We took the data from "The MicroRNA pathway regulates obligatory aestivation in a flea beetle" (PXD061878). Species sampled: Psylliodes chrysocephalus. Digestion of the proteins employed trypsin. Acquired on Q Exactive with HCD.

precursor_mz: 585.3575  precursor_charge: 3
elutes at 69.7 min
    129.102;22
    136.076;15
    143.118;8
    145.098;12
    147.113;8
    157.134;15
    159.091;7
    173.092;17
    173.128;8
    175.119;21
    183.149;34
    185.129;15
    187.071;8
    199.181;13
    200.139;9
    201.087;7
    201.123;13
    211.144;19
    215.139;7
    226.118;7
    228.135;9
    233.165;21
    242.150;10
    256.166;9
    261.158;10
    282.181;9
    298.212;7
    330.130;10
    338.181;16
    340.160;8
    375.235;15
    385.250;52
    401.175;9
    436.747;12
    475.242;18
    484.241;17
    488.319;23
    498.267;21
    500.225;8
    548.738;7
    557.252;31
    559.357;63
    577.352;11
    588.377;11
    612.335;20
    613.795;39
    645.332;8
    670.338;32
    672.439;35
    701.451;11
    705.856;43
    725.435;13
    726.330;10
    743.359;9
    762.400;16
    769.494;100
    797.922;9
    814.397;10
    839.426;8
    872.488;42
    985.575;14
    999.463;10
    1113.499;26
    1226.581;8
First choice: FIKPSLADLPLAISIR - almost certain
Mods: none
Chemical formula: C83H140N20O21
Theoretical neutral mass: 1753.0502 Da
Precursor mass error: +0.3 ppm
Explained intensity: 39%
Cleavages seen: 8 of 15
Observed mass: 1753.051 Da
Peak labels: y1 = 175.119 | a2 = 233.165 | b2 = 261.158 | int(PLA) = 282.181 | int(LAI) = 298.212 | y3 = 375.235 | y7++ = 385.250 | b8++ = 436.747 | int(PSLAD) = 484.241 | y4 = 488.319 | y5 = 559.357 | y6 = 672.439 | y7 = 769.494 | b8 = 872.488 | b9 = 985.575